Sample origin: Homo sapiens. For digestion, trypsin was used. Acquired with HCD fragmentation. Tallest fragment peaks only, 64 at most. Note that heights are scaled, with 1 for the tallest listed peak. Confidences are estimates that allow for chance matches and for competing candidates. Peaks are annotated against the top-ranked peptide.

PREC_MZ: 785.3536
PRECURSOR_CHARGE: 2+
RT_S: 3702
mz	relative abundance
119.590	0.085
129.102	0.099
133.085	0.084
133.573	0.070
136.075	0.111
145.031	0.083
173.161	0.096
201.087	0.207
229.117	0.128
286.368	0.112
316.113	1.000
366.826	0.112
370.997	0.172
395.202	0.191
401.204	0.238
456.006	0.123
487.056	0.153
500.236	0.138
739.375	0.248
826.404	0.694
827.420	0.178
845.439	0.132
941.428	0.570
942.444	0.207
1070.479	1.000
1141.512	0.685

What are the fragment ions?
136.075 Imm-Y; 201.087 b2; 229.117 internal DL; 316.113 b3; 395.202 y3; 500.236 b5; 739.375 y7; 826.404 y8; 941.428 y9; 1070.479 y10; 1141.512 y11

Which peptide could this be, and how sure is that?
- AEDLAEDSGSSLYGR | 0.99

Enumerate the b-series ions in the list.
b2, b3 and b5.

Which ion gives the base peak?
m/z 316.113, ion b3, the first 3 residues (AED), charge 1+.

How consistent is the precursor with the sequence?
From the calculated m/z, 785.3550, an error of -1.8 ppm follows.

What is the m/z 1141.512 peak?
You are looking at y11 at m/z 1141.512, which corresponds to the last 11 residues (AEDSGSSLYGR), charge 1+.